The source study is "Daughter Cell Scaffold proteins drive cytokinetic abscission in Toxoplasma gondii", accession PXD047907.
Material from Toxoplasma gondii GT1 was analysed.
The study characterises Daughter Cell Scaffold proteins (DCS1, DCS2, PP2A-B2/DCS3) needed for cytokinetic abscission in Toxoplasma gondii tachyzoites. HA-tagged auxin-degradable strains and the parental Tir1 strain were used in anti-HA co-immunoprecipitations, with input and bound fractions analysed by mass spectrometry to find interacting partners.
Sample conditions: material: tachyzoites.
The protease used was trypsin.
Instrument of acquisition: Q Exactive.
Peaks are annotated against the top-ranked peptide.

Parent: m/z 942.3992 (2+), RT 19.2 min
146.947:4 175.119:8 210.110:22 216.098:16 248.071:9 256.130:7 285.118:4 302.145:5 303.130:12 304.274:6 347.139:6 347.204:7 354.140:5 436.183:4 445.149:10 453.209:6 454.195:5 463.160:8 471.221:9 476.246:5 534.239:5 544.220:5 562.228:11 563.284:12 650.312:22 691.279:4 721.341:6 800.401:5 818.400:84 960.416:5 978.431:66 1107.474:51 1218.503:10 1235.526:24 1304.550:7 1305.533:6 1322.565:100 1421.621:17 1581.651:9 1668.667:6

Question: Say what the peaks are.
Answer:
y_12: 1322.565
y_8: 818.400
y_9: 978.431
y_10: 1107.474
y_11: 1235.526
y_6: 650.312
y_13: 1421.621
b_2: 216.098
b_3: 303.130
y_5: 563.284
b_5: 562.228
b_4-H2O: 445.149
y_11-NH3: 1218.503
int SC[+57.0215]: 248.071
y_14: 1581.651
y_1: 175.119
b_4: 463.160
y_3: 347.204
y_12-H2O: 1304.550
int PAS: 256.130
int SC[+57.0215]V: 347.139
y_12-NH3: 1305.533
y_7: 721.341
y_4: 476.246
b_5-H2O: 544.220
y_9-H2O: 960.416
b_3-H2O: 285.118

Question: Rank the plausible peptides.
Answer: TNSC[+57.0215]VSQEC[+57.0215]PASSETAR - 99%

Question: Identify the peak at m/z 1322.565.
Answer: The ion y_12 gives the peak at m/z 1322.565; it corresponds to the last 12 residues (SQECPASSETAR), charge 1+.

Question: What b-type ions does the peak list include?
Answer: b2, b3, b4 and b5.